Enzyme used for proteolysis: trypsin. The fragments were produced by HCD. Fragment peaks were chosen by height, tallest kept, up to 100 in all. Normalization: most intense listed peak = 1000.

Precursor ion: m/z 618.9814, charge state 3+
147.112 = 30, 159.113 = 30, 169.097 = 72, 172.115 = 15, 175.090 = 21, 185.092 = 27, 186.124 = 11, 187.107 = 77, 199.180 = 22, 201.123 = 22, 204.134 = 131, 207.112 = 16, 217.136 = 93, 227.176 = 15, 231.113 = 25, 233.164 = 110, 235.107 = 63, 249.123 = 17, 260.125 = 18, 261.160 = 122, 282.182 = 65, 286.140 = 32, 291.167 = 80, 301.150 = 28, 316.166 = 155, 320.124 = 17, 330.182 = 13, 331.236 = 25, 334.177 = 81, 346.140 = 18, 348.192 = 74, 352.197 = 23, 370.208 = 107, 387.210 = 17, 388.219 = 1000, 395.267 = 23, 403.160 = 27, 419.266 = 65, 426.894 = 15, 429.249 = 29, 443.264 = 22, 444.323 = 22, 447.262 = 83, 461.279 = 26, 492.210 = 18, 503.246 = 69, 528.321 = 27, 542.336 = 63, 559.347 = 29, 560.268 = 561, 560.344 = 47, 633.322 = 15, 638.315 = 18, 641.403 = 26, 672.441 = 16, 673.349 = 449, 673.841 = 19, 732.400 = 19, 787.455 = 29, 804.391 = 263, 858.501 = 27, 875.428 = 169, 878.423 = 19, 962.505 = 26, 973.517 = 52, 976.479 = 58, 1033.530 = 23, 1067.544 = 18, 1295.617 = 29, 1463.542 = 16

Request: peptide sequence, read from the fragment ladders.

Precursor at m/z 618.9814 and 3+, hence neutral mass 1853.922 Da.

Stepping through the y ions from the C-terminus, beginning from water plus a proton (19.018):
y1 147.112: +128.094 = K
y2 204.134: +57.022 = G
y3 291.167: +87.033 = S
y4 388.219: +97.052 = P
y5 503.246: +115.027 = D
y6 560.268: +57.022 = G
y7 673.349: +113.081 = L/I
y8 804.391: +131.042 = M
y9 875.428: +71.037 = A
y10 976.479: +101.051 = T
Remaining mass between the last y ion and MH+: 878.45 = a stretch of undetermined residues

b series, reading in from the N-terminus, initial value a proton (1.007):
b2 187.107: +186.100 = a gap that could be S + V
b3 334.177: +147.070 = F
b4 447.262: +113.085 = L/I
b5 560.344: +113.082 = L/I
b7 732.400: +172.056 = a gap that could be D + G

Joining the ladders at b 732.400 and y 976.479: 147.06 = F

Result: {186.100}FLL{172.056}FTAMLGDPSGK, incomplete where a mass is shown. Any L could be I.

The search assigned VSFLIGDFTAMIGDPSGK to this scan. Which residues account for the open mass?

- VS: calculated 186.100, observed 186.100
- GD: calculated 172.048, observed 172.056
Whole peptide: calculated 1853.923 Da, measured 1853.922.

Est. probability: 99%
Peak assignments:
y4	388.219
y6	560.268
y7	673.349
y8	804.391
y9	875.428
b3-H2O	316.166
y2	204.134
internal FL	261.160
internal FL-CO	233.164
y4-H2O	370.208
b4	447.262
b3	334.177
y3	291.167
b2	187.107
internal SFL	348.192
b2-H2O	169.097
y5	503.246
a4	419.266
b5-H2O	542.336
internal SF	235.107
y10	976.479
b5	560.344
internal IGD	286.140
a2	159.113
y1	147.112
b4-H2O	429.249
internal PS	185.092
b9-H2O	962.505
internal SFLI	461.279
internal FT-H2O	231.113
b10-H2O	1033.530
internal LI-CO	199.180
b7	732.400
internal GDF	320.124
internal FT	249.123
internal SF-CO	207.112
internal LI	227.176
internal SFL-H2O	330.182
y2-H2O	186.124